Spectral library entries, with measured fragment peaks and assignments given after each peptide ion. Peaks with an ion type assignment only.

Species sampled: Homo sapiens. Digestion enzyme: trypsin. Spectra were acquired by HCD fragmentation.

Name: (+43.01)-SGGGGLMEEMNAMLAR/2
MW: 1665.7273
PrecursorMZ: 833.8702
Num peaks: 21
229.0927 9 int GGGG
245.0877 9 b3
246.1556 25 y2
261.0893 5 int ME
302.1091 14 b4
359.1297 92 b5
359.2386 24 y3
444.2205 9 a6
472.2142 39 b6
490.2803 19 y4
561.3177 13 y5
603.2516 6 b7
675.3598 27 y6
806.4003 35 y7
935.4407 53 y8
1046.4681 7 y9-H2O
1047.4525 7 y9-NH3
1064.4835 86 y9
1195.5242 100 y10
1308.6061 11 y11
1365.6305 7 y12
Conf.: almost certain

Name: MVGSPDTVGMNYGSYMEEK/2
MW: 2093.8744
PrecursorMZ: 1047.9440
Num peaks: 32
104.0535 16 imm. M
129.1025 15 y1-H2O
130.0866 7 y1-NH3
136.0758 7 imm. Y
147.1127 17 y1
203.1216 51 a2
213.0872 20 int PD
231.1164 44 b2
258.1451 6 y2-H2O
276.1547 7 y2
288.1374 26 b3
296.1246 17 int PDT-H2O
314.1352 20 int PDT
347.1750 8 a4
357.1596 5 b4-H2O
375.1705 17 b4
387.1881 9 y3-H2O
413.2034 7 int PDTV
536.2398 15 y4
670.2867 7 b7-H2O
699.3055 7 y5
786.3344 5 y6
843.3525 28 y7
851.8616 7 y15-H2O++
860.8672 28 y15++
1006.4217 25 y8
1120.4637 35 y9
1251.4963 12 y10
1308.5233 100 y11
1407.5916 22 y12
1508.6410 17 y13
1720.7211 42 y15
Conf.: almost certain

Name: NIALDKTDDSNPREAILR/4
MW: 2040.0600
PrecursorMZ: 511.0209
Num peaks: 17
102.0549 15 imm. E
175.1181 16 y1
200.1384 100 a2
228.1328 13 b2
427.7608 11 y7++
505.5956 11 y13+++
505.9330 13 y13+++ iso1
528.2976 27 y9++
543.9432 20 y14+++
585.8112 15 y10++
586.3131 16 y10++ iso1
605.3156 80 y16+++
643.3247 29 y11++
693.8469 58 y12++
757.8940 22 y13++
815.4059 29 y14++
815.9129 36 y14++ iso1
Conf.: almost certain

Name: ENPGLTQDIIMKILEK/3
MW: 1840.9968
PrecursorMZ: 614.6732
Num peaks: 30
129.1023 40 y1-H2O
130.0861 12 y1-NH3
147.1128 36 y1
216.0978 8 a2
226.0821 71 b2-H2O
244.0931 37 b2
268.1663 9 int PGL
272.1595 11 int GLT
342.2009 11 int DII
345.1394 13 int TQD
371.2289 8 y3-H2O
380.1568 9 b4-H2O
381.1422 6 b4-NH3
533.6432 76 y14+++
533.9786 91 y14+++ iso1
594.2927 9 b6-H2O
607.3499 11 y10-NH3++
612.2989 34 b6
630.4131 40 y5
666.3827 36 y11++
666.8871 38 y11++ iso1
722.9343 8 y12++
751.4377 39 y13++
761.4501 54 y6
790.9517 7 y14-H2O++
799.9646 100 y14++
874.5430 47 y7
987.6248 10 y8
1102.6523 11 y9
1331.7643 10 y11
Conf.: almost certain